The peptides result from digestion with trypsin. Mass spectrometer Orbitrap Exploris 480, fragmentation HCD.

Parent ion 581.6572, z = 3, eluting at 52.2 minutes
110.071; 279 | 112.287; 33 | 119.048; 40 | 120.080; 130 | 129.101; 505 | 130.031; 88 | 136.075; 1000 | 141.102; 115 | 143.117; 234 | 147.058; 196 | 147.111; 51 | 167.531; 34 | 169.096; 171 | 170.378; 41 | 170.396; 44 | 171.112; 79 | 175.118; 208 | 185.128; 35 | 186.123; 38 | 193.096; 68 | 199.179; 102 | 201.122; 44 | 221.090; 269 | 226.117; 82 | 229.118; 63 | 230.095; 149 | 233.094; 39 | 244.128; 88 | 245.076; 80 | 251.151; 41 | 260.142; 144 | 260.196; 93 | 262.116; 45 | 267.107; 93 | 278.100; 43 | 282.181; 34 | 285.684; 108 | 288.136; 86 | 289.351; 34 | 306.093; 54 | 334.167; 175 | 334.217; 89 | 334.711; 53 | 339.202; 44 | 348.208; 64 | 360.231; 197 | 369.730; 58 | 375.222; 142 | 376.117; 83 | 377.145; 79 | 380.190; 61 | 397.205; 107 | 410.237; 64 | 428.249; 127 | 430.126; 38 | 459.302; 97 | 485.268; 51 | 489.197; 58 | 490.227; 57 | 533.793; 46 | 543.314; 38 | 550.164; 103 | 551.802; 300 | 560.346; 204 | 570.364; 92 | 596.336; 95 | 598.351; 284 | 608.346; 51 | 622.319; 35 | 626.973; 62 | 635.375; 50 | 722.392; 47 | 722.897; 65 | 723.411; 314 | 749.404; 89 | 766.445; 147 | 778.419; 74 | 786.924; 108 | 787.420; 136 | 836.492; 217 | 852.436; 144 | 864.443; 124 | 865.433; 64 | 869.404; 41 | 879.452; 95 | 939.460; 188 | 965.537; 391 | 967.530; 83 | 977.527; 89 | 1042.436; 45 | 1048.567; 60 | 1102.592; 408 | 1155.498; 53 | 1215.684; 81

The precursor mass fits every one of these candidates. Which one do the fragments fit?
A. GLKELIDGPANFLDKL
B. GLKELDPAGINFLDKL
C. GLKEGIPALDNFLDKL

C, that is, GLKEGIPALDNFLDKL.

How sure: secure
Peak assignments:
120.08: Imm-F
141.10: b3-H2O 2+
143.12: a2
171.11: b2
260.20: y2
282.18: b3-NH3
339.20: b7-H2O 2+
348.21: b7 2+
375.22: y3
377.15: internal DNF
397.21: internal EGIP
410.24: b4-H2O
428.25: b4
485.27: b5
490.23: internal LDNF
598.35: b6
635.38: y5
722.90: y13 2+
749.40: y6
766.45: b8
778.42: y14-NH3 2+
786.92: y14 2+
787.42: y14 2+ iso1
864.44: y7
977.53: y8
1048.57: y9